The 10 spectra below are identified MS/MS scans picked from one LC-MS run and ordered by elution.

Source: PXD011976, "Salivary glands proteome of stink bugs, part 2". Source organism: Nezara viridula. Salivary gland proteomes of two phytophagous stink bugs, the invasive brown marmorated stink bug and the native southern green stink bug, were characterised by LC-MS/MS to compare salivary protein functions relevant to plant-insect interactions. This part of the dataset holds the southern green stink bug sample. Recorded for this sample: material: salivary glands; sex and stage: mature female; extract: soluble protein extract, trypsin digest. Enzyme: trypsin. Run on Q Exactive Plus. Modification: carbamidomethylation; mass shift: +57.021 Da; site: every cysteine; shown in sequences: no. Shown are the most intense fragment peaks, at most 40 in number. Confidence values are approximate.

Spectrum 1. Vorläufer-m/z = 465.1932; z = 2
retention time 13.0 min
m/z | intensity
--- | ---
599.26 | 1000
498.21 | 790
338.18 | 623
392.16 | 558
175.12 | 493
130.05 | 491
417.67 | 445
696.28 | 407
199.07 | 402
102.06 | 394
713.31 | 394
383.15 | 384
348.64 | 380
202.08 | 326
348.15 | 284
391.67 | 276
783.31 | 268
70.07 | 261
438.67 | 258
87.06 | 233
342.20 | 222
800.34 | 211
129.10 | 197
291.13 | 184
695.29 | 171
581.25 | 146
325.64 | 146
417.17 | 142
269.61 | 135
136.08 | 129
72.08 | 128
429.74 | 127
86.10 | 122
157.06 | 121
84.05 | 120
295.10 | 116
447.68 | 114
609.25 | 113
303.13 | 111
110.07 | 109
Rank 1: (ac)-SSNTCYR
Confidence: 0.99
PTMs: acetylation on the N-terminus | Error: +1.0 ppm | Explained intensity: 72% | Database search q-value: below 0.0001 | Precursor neutral mass: 928.372 Da
Annotated peaks:
- immonium N, 87.06
- a(1), 102.06
- b(1), 130.05
- immonium Y, 136.08
- y(1), 175.12
- b(2)-H2O, 199.07
- internal SN, 202.08
- y(4)-H2O^2, 291.13
- a(3), 303.13
- y(2), 338.18
- y(5)-H2O^2, 348.15
- y(5)-NH3^2, 348.64
- y(6)-H2O^2, 391.67
- y(6)-NH3^2, 392.16
- y(3), 498.21
- y(4)-H2O, 581.25
- y(4), 599.26
- y(5)-H2O, 695.29
- y(5)-NH3, 696.28
- y(5), 713.31
- y(6)-NH3, 783.31
- y(6), 800.34

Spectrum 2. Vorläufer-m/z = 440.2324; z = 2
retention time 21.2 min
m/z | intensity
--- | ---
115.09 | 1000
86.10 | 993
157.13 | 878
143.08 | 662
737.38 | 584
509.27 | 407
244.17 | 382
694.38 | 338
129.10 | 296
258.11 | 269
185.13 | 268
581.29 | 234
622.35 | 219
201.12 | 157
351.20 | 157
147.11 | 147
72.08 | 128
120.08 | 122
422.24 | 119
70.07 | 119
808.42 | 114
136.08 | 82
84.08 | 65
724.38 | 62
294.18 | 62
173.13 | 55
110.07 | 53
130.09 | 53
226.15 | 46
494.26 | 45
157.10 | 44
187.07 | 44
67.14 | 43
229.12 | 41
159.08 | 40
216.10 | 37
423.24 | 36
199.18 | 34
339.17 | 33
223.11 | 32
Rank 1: AADLSAGFK
Confidence: 0.99
PTMs: none | Error: +0.5 ppm | Explained intensity: 66% | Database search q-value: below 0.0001 | Precursor neutral mass: 878.450 Da
Annotated peaks:
- immonium K-NH3, 84.08
- immonium L/I, 86.10
- a(2), 115.09
- immonium F, 120.08
- y(1)-H2O, 129.10
- y(1)-NH3, 130.09
- b(2), 143.08
- y(1), 147.11
- internal SA, 159.08
- internal LS-CO, 173.13
- internal AD, 187.07
- internal LS, 201.12
- internal SAG, 216.10
- internal DL, 229.12
- b(3), 258.11
- y(2), 294.18
- y(3), 351.20
- y(4), 422.24
- y(5), 509.27
- y(6), 622.35
- y(7), 737.38
- y(8), 808.42

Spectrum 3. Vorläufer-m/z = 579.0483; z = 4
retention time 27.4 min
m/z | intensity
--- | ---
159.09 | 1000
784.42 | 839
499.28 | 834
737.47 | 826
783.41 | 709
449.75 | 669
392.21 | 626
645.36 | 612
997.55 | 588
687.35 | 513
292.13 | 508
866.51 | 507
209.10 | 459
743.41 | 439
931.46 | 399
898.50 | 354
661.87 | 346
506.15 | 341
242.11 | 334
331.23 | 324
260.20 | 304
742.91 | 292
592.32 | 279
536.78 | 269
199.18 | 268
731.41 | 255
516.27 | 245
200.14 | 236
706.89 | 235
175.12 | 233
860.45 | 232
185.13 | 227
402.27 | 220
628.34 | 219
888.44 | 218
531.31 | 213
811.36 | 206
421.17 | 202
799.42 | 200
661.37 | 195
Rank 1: LQHHPSVVVWAGNNENEAALK
Confidence: 0.99
PTMs: none | Error: -0.9 ppm | Explained intensity: 38% | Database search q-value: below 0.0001 | Precursor neutral mass: 2312.164 Da
Annotated peaks:
- immonium W, 159.09
- y(2), 260.20
- y(3), 331.23
- y(4), 402.27
- b(8)^2, 449.75
- b(9)^2, 499.28
- b(4), 516.27
- y(5), 531.31
- b(10)^2, 592.32
- y(6), 645.36
- b(7), 799.42
- y(8), 888.44
- b(8), 898.50
- b(9), 997.55

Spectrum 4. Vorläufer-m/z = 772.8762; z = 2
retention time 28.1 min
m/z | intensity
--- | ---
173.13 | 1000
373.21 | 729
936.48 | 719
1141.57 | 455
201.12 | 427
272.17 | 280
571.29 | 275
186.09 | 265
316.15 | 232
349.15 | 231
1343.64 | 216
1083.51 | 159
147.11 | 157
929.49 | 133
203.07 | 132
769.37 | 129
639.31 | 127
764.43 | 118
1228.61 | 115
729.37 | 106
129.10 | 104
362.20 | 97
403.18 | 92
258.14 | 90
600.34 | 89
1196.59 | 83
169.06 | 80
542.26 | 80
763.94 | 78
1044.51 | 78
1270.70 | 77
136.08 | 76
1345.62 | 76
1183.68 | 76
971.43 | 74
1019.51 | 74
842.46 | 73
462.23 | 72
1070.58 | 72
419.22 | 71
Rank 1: GQYLM(ox)PSIGYGTNK
Confidence: 0.99
PTMs: oxidation on M5 | Error: +2.4 ppm | Explained intensity: 33% | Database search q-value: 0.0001 | Precursor neutral mass: 1543.738 Da
Annotated peaks:
- y(1)-H2O, 129.10
- immonium Y, 136.08
- y(1), 147.11
- b(2)-NH3, 169.06
- b(2), 186.09
- internal SIG, 258.14
- b(3), 349.15
- y(3), 362.20
- y(4), 419.22
- b(4), 462.23
- y(10)^2, 542.26
- y(6), 639.31
- y(9), 936.48
- y(10)-CH4SO, 1019.51
- y(10), 1083.51
- y(11), 1196.59

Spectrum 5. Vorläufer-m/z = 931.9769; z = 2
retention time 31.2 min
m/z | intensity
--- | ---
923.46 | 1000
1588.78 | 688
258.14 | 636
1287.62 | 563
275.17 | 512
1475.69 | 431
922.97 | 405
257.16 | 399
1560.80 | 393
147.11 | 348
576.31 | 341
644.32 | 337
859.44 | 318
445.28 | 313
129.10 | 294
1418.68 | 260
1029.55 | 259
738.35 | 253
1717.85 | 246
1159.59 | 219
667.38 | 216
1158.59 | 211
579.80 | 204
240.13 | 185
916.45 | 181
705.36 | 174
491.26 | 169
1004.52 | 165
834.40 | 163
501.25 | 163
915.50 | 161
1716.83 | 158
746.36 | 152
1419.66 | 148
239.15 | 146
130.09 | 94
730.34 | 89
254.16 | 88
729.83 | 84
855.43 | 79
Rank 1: RPYTNNLGLEEMGIQK
Confidence: 0.99
PTMs: none | Error: +1.9 ppm | Explained intensity: 87% | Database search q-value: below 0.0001 | Precursor neutral mass: 1861.939 Da
Annotated peaks:
- y(1)-H2O, 129.10
- y(1)-NH3, 130.09
- y(1), 147.11
- b(2), 254.16
- y(2)-H2O, 257.16
- y(2)-NH3, 258.14
- y(2), 275.17
- y(4), 445.28
- b(4)-NH3, 501.25
- y(5), 576.31
- b(10)^2, 579.80
- b(11)^2, 644.32
- y(6), 705.36
- b(13)-NH3^2, 729.83
- b(13)-NH3^2 M+1, 730.34
- b(13)^2, 738.35
- b(6), 746.36
- y(7), 834.40
- b(7), 859.44
- b(8), 916.45
- p-H2O^2, 922.97
- p-NH3^2, 923.46
- y(9), 1004.52
- b(9), 1029.55
- b(10), 1158.59
- b(10) M+1, 1159.59
- b(11), 1287.62
- b(12), 1418.68
- b(13), 1475.69
- b(14), 1588.78
- b(15), 1716.83
- b(15) M+1, 1717.85

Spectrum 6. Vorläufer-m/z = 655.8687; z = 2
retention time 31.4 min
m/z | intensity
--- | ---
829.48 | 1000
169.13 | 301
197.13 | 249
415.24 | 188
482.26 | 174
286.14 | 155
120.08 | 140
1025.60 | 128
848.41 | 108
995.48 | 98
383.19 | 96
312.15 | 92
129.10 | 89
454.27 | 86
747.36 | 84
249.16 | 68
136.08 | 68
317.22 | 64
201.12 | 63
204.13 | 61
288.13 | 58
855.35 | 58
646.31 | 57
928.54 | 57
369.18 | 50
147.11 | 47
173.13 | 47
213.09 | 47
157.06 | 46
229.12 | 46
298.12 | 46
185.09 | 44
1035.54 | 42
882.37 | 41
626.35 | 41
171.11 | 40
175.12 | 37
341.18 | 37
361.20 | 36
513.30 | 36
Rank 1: LGDPVPSNTILGK
Confidence: 0.99
PTMs: none | Error: -1.0 ppm | Explained intensity: 72% | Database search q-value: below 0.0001 | Precursor neutral mass: 1309.723 Da
Annotated peaks:
- y(1)-H2O, 129.10
- y(1), 147.11
- internal PV-CO, 169.13
- b(2), 171.11
- internal PS, 185.09
- internal PV, 197.13
- y(2), 204.13
- internal DP, 213.09
- b(3), 286.14
- internal DPV, 312.15
- y(3), 317.22
- internal GDPV, 369.18
- b(4), 383.19
- y(8)^2, 415.24
- a(5), 454.27
- b(5), 482.26
- y(10)^2, 513.30
- internal PSNTIL, 626.35
- y(8), 829.48
- y(9), 928.54
- y(10), 1025.60

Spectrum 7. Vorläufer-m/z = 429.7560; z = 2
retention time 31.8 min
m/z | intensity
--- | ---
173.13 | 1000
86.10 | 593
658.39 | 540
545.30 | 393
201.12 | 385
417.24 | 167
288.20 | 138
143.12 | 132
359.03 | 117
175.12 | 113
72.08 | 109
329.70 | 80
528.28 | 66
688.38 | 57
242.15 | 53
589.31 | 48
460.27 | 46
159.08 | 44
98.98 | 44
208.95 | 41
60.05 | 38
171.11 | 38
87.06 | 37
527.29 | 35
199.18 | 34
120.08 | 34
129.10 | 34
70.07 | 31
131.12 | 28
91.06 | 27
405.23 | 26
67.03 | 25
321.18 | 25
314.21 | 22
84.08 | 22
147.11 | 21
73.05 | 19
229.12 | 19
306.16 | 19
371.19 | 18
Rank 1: TVIQELR
Confidence: 0.98
PTMs: none | Error: +0.4 ppm | Explained intensity: 79% | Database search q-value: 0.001 | Precursor neutral mass: 857.497 Da
Annotated peaks:
- immonium V, 72.08
- immonium L/I, 86.10
- a(2), 173.13
- y(1), 175.12
- b(2), 201.12
- internal IQ, 242.15
- y(2), 288.20
- b(3), 314.21
- y(5)-NH3^2, 321.18
- y(5)^2, 329.70
- internal IQE, 371.19
- y(3), 417.24
- y(4)-H2O, 527.29
- y(4)-NH3, 528.28
- y(4), 545.30
- y(5), 658.39

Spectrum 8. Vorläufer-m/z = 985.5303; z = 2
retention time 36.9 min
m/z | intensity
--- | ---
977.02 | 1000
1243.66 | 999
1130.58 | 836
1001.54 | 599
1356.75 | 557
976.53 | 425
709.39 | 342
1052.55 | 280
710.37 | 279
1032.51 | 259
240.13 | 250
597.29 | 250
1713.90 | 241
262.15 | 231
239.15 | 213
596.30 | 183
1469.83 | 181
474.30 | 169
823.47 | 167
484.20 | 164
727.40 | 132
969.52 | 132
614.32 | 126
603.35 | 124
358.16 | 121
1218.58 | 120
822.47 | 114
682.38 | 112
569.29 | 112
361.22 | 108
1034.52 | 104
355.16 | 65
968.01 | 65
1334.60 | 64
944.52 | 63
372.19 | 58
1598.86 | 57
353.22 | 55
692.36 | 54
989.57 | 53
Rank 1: QKDELIIEGNNIELVSR
Confidence: 0.99
PTMs: none | Error: -1.0 ppm | Explained intensity: 82% | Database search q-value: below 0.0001 | Precursor neutral mass: 1969.046 Da
Annotated peaks:
- b(2)-H2O, 239.15
- b(2)-NH3, 240.13
- y(2), 262.15
- b(3)-NH3, 355.16
- internal DEL, 358.16
- y(3), 361.22
- b(3), 372.19
- y(4), 474.30
- b(4)-NH3, 484.20
- b(5)-H2O, 596.30
- y(5), 603.35
- b(5), 614.32
- b(6)-H2O, 709.39
- b(6)-NH3, 710.37
- b(6), 727.40
- b(7)-H2O, 822.47
- y(8), 944.52
- b(8), 969.52
- p-H2O^2, 976.53
- p-NH3^2, 977.02
- y(9), 1001.54
- y(10), 1130.58
- y(11), 1243.66
- y(12), 1356.75
- y(13), 1469.83
- y(14), 1598.86
- y(15), 1713.90

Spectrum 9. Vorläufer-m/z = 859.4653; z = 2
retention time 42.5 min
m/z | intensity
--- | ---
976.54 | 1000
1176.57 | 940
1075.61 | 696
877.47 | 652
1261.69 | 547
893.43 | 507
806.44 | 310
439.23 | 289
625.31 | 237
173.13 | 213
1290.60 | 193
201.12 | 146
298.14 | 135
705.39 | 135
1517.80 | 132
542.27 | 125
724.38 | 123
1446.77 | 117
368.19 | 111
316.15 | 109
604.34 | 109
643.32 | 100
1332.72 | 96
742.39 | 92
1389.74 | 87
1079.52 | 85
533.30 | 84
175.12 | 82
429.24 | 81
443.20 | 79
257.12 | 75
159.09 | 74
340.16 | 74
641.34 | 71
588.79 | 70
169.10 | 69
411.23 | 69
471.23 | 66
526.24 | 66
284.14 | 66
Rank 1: TVAGGAWVVATTAATSVR
Confidence: 0.99
PTMs: none | Error: +0.1 ppm | Explained intensity: 66% | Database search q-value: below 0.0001 | Precursor neutral mass: 1716.916 Da
Annotated peaks:
- immonium W, 159.09
- a(2), 173.13
- y(1), 175.12
- b(2), 201.12
- internal AGGA, 257.12
- b(5)-H2O, 368.19
- b(6)-H2O, 439.23
- y(5), 533.30
- y(6), 604.34
- b(7)-H2O, 625.31
- b(7), 643.32
- y(7), 705.39
- b(8)-H2O, 724.38
- b(8), 742.39
- y(8), 806.44
- y(9), 877.47
- y(10), 976.54
- y(11), 1075.61
- y(12), 1261.69
- y(13), 1332.72
- y(14), 1389.74
- y(15), 1446.77
- y(16), 1517.80
Further peaks fit a co-eluting peptide: VSELNPWPSYIEER (2+), giving b(3) 316.15, y(7) 893.43, y(8) 1079.52, y(9) 1176.57, y(10) 1290.60

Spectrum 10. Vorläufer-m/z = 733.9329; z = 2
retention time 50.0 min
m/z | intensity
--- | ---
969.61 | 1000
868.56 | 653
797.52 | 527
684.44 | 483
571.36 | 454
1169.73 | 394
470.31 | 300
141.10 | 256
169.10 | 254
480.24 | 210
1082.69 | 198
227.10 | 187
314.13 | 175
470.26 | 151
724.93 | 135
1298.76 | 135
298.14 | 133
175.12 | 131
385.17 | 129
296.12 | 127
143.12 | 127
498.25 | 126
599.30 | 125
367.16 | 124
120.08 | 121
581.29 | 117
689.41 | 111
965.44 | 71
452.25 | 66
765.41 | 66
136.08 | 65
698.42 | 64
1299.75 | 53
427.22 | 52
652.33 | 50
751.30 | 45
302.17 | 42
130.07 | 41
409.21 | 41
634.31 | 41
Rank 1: APESLTALLTPVVR
Confidence: 0.99
PTMs: none | Error: +0.6 ppm | Explained intensity: 87% | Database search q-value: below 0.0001 | Precursor neutral mass: 1465.851 Da
Annotated peaks:
- a(2), 141.10
- b(2), 169.10
- y(1), 175.12
- internal PE, 227.10
- internal PES-H2O, 296.12
- b(3), 298.14
- internal SLT, 302.17
- internal PES, 314.13
- b(4)-H2O, 367.16
- b(4), 385.17
- internal PESL, 427.22
- a(5), 470.26
- b(5)-H2O, 480.24
- b(5), 498.25
- y(5), 571.36
- b(6)-H2O, 581.29
- b(6), 599.30
- b(7)-H2O, 652.33
- y(6), 684.44
- y(13)-H2O^2, 689.41
- y(13)^2, 698.42
- p-H2O^2, 724.93
- b(8)-H2O, 765.41
- y(7), 797.52
- y(8), 868.56
- y(9), 969.61
- y(10), 1082.69
- y(11), 1169.73
- y(12), 1298.76